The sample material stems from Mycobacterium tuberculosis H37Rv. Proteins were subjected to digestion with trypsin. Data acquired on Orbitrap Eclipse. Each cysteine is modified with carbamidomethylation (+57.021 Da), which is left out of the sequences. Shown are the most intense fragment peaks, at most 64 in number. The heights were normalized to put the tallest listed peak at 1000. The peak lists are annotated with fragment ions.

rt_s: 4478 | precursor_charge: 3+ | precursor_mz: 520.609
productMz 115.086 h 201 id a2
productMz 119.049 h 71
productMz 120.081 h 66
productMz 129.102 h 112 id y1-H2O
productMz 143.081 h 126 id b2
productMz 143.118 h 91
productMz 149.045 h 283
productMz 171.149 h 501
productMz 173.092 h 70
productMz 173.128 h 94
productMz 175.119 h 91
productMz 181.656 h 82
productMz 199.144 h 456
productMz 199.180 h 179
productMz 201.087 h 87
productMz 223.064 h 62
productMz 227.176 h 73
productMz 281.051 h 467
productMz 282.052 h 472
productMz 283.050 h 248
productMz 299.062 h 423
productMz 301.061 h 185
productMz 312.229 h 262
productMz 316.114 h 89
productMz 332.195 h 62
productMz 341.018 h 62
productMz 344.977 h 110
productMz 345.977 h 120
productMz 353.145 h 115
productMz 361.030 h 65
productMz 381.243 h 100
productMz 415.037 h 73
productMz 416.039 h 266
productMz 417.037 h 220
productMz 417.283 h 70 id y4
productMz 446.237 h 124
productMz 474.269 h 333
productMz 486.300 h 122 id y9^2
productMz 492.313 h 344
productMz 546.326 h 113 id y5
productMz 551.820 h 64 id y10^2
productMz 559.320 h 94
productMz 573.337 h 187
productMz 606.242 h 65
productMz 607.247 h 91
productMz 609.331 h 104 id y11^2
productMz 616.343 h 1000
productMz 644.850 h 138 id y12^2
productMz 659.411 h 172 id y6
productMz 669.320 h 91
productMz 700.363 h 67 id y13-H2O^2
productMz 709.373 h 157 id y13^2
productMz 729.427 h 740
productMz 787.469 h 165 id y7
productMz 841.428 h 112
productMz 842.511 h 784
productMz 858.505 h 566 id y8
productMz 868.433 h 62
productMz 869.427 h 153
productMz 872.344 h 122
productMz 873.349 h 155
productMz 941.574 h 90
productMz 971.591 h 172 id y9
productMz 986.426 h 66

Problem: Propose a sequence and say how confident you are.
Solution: AAEADMIAQIEAAKK (0.99)
Likely co-fragmented peptide: VVILGLNGAGK (2+), giving 199.144 = b2, 312.229 = b3, 332.195 = y4, 446.237 = y5, 559.320 = y6, 616.343 = y7, 729.427 = y8, 842.511 = y9, 941.574 = y10